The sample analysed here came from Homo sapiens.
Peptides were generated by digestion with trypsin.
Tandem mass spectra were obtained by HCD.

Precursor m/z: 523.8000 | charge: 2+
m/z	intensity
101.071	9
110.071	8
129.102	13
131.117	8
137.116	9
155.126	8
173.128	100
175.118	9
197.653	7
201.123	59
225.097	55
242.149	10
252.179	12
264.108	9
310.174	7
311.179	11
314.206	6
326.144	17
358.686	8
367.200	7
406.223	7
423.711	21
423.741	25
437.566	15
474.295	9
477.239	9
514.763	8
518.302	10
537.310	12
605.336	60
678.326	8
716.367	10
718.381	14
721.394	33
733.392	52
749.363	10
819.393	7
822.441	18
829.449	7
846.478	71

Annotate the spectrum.
101.071	imm(Q)
129.102	y1-H2O
173.128	a2
201.123	b2
242.149	LQ internal
314.206	b3
358.686	y6-NH3++
367.200	y6++
423.741	y7++
518.302	y4
605.336	y5
716.367	y6-NH3
733.392	y6
829.449	y7-NH3
846.478	y7

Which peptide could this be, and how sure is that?
TVLQSTNRK, 0.99

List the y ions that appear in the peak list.
y4, y5, y6 and y7.